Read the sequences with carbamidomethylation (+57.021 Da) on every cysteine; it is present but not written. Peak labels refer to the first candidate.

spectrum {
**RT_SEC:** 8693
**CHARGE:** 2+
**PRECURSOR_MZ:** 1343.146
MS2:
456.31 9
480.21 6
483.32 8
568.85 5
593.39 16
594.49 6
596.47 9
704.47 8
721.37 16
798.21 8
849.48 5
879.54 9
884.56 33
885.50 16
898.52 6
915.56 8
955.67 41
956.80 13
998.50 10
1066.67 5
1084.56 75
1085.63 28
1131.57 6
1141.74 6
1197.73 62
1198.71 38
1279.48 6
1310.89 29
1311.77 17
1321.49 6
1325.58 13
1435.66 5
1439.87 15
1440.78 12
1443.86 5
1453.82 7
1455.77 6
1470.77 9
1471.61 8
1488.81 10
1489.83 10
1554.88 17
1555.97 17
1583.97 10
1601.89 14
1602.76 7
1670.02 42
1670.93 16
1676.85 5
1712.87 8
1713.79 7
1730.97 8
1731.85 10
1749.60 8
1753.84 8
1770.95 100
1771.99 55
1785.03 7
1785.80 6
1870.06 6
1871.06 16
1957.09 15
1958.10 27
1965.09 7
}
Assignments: 480.21 y4 | 593.39 y5 | 721.37 y6 | 884.56 y7 | 955.67 y8 | 1084.56 y9 | 1197.73 y10 | 1310.89 y11 | 1439.87 y12 | 1554.88 y13 | 1670.02 y14 | 1770.95 y15 | 1870.06 y16 | 1957.09 y17 | 915.56 b9 | 1131.57 b11 | 1488.81 b14 | 1601.89 b15 | 1730.97 b16 | 1965.09 b18 | 704.47 y6-NH3 | 1066.67 y9-H2O | 1753.84 y15-NH3 | 483.32 b5-H2O | 596.47 b6-H2O | 898.52 b9-NH3 | 998.50 b10-H2O | 1470.77 b14-H2O | 1583.97 b15-H2O | 1712.87 b16-H2O | 1785.03 b17-NH3 | 594.49 y5 M+1 | 885.50 y7 M+1 | 956.80 y8 M+1 | 1085.63 y9 M+1 | 1198.71 y10 M+1 | 1311.77 y11 M+1 | 1440.78 y12 M+1 | 1471.61 b14-H2O M+1 | 1489.83 b14 M+1 | 1555.97 y13 M+1 | 1602.76 b15 M+1 | 1670.93 y14 M+1 | 1731.85 b16 M+1 | 1771.99 y15 M+1
Matches: {"ESNGLIDSVTDDEILEAYQLMTTK": "99%"}
Modified residues: none | Elemental formula: C114H185N27O45S | Share of listed intensity explained: 84% | Bonds covered: 14 of 23 | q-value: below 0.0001 | Measured neutral mass: 2684.277 Da

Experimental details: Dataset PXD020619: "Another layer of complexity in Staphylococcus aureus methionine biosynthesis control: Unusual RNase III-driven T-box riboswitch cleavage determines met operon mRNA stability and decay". Sample source (organism): Staphylococcus aureus subsp. aureus str. Newman. The proteins underwent trypsin digestion. For these spectra the fragmentation method was CID. Fragments were measured at unit resolution, so match them within 0.5 m/z.